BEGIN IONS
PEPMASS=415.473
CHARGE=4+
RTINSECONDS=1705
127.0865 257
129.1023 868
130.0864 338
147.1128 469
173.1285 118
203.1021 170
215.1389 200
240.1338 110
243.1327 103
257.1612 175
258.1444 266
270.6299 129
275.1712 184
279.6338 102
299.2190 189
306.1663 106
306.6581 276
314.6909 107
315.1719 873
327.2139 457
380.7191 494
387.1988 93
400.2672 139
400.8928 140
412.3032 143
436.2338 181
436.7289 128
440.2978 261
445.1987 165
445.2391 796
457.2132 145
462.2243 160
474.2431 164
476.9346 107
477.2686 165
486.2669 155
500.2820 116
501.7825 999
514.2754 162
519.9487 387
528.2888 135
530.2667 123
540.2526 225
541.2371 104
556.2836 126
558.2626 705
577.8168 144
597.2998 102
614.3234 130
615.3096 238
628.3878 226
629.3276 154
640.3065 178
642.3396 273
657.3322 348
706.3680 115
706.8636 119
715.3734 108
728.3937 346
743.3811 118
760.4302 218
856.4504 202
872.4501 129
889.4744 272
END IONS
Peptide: TERNGVIETRVEQK
Chance of being right: 0.90
PTMs: none; Formula: C68H119N23O25; Backbone bonds with an ion: 9 of 13; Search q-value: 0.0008; Source protein: Protein 4.1 homolog isoform X1 (LOC113494423, A0A7E5VJS5); Protein's organism: Trichoplusia ni; Neutral mass: 1657.863 Da; Residues whose order the peaks leave open: N4-G5, T9-E12
Annotated peaks: [(129.10, "y1-H2O"), (130.09, "y1-NH3"), (147.11, "y1"), (203.10, "a2"), (215.14, "internal IE-CO"), (243.13, "internal IE"), (257.16, "y2-H2O"), (258.14, "y2-NH3"), (270.63, "b5-H2O²⁺"), (275.17, "y2"), (279.63, "b5²⁺"), (380.72, "y6²⁺"), (387.20, "b3"), (436.23, "y7-H2O²⁺"), (436.73, "y7-NH3²⁺"), (445.24, "y7²⁺"), (457.21, "internal ERNG"), (476.93, "y12³⁺"), (477.27, "y12³⁺ 13C"), (486.27, "internal ETRV"), (500.28, "internal IETR"), (501.78, "y8²⁺"), (519.95, "y13³⁺"), (530.27, "a5"), (540.25, "b5-H2O"), (541.24, "b5-NH3"), (558.26, "b5"), (640.31, "b6-NH3"), (657.33, "b6"), (760.43, "y6"), (872.45, "y7-NH3"), (889.47, "y7")]

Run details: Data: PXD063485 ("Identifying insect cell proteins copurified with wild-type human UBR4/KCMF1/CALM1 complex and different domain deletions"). Species: Trichoplusia ni. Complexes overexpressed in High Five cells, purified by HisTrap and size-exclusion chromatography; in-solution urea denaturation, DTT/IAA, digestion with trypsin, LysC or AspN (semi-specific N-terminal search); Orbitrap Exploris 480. Recorded for this sample: strain: High Five cells; material: purified recombinant human UBR4/KCMF1/CALM1 complex with copurified insect proteins; extract: HisTrap affinity and size-exclusion purification. The enzyme used for digestion was trypsin. Mass spectrometer Orbitrap Exploris 480, fragmentation HCD.